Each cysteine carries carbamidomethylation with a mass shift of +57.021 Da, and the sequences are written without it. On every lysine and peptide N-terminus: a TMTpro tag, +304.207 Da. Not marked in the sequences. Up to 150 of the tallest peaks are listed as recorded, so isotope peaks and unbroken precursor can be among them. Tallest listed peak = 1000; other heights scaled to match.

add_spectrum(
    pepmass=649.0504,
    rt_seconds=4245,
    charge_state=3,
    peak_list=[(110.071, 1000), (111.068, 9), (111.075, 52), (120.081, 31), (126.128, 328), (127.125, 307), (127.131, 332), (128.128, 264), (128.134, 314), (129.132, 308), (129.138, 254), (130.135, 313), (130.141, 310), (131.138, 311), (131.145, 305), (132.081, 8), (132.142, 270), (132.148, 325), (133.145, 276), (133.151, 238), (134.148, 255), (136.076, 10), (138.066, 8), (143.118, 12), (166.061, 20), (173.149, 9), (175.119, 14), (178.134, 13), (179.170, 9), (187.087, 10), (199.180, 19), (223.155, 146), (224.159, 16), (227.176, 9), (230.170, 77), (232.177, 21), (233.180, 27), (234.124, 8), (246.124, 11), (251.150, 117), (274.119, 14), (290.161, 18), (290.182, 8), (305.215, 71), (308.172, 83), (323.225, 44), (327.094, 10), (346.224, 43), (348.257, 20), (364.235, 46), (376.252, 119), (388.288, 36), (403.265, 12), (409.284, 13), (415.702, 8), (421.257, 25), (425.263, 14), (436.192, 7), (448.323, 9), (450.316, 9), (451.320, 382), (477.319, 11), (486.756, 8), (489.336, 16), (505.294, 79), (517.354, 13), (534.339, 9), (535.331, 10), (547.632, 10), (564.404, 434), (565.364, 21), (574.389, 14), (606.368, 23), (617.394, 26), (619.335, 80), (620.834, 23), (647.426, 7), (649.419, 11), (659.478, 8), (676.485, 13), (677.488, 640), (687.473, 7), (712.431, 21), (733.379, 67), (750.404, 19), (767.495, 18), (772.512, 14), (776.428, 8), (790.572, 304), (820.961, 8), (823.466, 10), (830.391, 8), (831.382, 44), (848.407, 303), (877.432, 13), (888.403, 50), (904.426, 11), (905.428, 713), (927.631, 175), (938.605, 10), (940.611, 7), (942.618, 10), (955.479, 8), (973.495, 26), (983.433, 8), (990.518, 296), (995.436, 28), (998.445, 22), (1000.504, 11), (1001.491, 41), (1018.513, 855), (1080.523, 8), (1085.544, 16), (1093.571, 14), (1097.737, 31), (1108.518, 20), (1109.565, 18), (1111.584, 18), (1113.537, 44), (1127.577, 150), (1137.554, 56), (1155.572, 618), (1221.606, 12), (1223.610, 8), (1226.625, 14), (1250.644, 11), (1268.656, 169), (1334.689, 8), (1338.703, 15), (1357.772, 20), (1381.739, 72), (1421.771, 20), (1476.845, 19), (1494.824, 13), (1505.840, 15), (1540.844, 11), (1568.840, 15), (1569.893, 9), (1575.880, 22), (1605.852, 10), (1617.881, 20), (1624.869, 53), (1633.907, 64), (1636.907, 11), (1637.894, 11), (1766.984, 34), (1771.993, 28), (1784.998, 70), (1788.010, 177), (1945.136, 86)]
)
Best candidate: AENNDGIHIILK, 99%
Modified residues: only the fixed ones
Molecular formula: C74[13C]14H147N19[15N]4O25
Calculated mass: 1944.1290 Da
Matched intensity: 87%
Bond coverage: 11 of 11
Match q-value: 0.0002
Order taken from the database: none
Fragment assignments: [(451.320, "y1"), (564.404, "y2"), (677.488, "y3"), (790.572, "y4"), (927.631, "y5"), (1097.737, "y7"), (1569.893, "y11"), (376.252, "b1"), (505.294, "b2"), (619.335, "b3"), (733.379, "b4"), (848.407, "b5"), (905.428, "b6"), (1018.513, "b7"), (1155.572, "b8"), (1268.656, "b9"), (1381.739, "b10"), (1494.824, "b11"), (659.478, "y3-H2O"), (830.391, "b5-H2O"), (831.382, "b5-NH3"), (888.403, "b6-NH3"), (1000.504, "b7-H2O"), (1001.491, "b7-NH3"), (1137.554, "b8-H2O"), (1250.644, "b9-H2O"), (348.257, "a1"), (877.432, "a6"), (990.518, "a7"), (1127.577, "a8"), (1945.136, "p"), (199.180, "int. II-CO"), (223.155, "int. IH-CO"), (227.176, "int. II"), (251.150, "int. IH"), (308.172, "int. GIH"), (364.235, "int. IHI"), (421.257, "int. GIHI"), (477.319, "int. IHII"), (110.071, "immonium H"), (305.215, "whole tag"), (126.128, "tag reporter"), (127.125, "tag reporter"), (127.131, "tag reporter"), (128.128, "tag reporter"), (128.134, "tag reporter"), (129.132, "tag reporter"), (129.138, "tag reporter"), (130.135, "tag reporter"), (130.141, "tag reporter"), (131.138, "tag reporter"), (131.145, "tag reporter"), (132.142, "tag reporter"), (132.148, "tag reporter"), (133.145, "tag reporter"), (133.151, "tag reporter"), (134.148, "tag reporter"), (111.075, "immonium H 13C"), (224.159, "int. IH-CO 13C")]

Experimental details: The sample under study is from Rattus norvegicus. Protease used: trypsin. Run on Q Exactive HF.